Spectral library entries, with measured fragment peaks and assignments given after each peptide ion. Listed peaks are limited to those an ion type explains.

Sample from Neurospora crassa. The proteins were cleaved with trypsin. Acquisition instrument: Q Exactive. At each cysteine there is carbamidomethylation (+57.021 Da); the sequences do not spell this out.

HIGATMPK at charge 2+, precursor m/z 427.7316
101.108	34 [imm(K)];
104.053	74 [imm(M)];
110.072	999 [imm(H)];
129.103	393 [y(1)-H2O];
130.087	142 [y(1)-NH3];
147.113	201 [y(1)];
212.103	47 [GAT-H2O internal];
223.156	493 [a(2)];
226.155	142 [y(2)-H2O];
230.114	99 [GAT internal];
242.150	25 [IGA internal];
244.166	491 [y(2)];
251.151	217 [b(2)];
290.163	30 [b(3)-H2O];
375.207	43 [y(3)];
379.209	38 [b(4)];
462.247	105 [b(5)-H2O];
480.257	89 [b(5)];
593.283	49 [b(6)-H2O];
604.314	114 [y(6)];
611.300	59 [b(6)];
717.393	48 [y(7)]
Conf.: 99%

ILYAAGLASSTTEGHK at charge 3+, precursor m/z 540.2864
110.072	375 [imm(H)];
115.087	55 [AA-CO internal];
129.103	328 [y(1)-H2O];
130.087	64 [y(1)-NH3];
136.076	999 [imm(Y)];
143.082	39 [AA internal];
143.118	137 [GL-CO internal];
147.113	138 [y(1)];
171.113	110 [GL internal];
195.088	61 [GH internal];
199.181	991 [a(2)];
200.104	182 [AAG internal];
207.113	439 [YA-CO internal];
227.176	269 [b(2)];
235.107	449 [YA internal];
242.151	254 [AGL internal];
249.160	202 [LY-CO internal];
266.161	63 [y(2)-H2O];
277.154	50 [LY internal];
284.172	108 [y(2)];
313.187	181 [AAGL internal];
341.191	210 [y(3)];
348.191	48 [LYA internal];
363.166	37 [YAAG internal];
470.236	115 [y(4)];
571.278	177 [y(5)];
672.324	170 [y(6)];
759.362	243 [y(7)];
828.379	115 [y(8)-H2O];
846.395	529 [y(8)];
899.422	103 [y(9)-H2O];
900.395	35 [y(9)-NH3];
917.432	510 [y(9)];
1030.504	94 [y(10)];
1087.523	152 [y(11)];
1158.572	50 [y(12)]
Conf.: 99%

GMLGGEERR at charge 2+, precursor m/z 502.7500
102.056	41 [imm(E)];
112.087	199 [imm(R-NH3)];
157.109	35 [y(1)-H2O];
158.093	110 [y(1)-NH3];
161.074	414 [a(2)];
175.119	999 [y(1)];
189.070	330 [b(2)];
314.194	48 [y(2)-NH3];
331.220	103 [y(2)];
352.179	42 [y(6)++];
400.209	41 [y(7)-NH3++];
408.721	300 [y(7)++];
443.237	36 [y(3)-NH3];
629.297	113 [y(5)-NH3];
686.321	522 [y(6)-NH3];
703.349	194 [y(6)];
799.404	214 [y(7)-NH3];
830.380	44 [b(8)]
Conf.: 98%

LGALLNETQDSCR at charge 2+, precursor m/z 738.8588
171.113	468 [b(2)];
175.120	382 [y(1)];
242.150	999 [b(3)];
327.239	394 [a(4)];
355.235	222 [b(4)];
422.183	337 [y(3)];
537.207	119 [y(4)];
766.313	410 [y(6)];
895.355	295 [y(7)];
992.370	136 [y(8)-NH3];
1009.405	689 [y(8)];
1122.490	478 [y(9)]
Conf.: 99%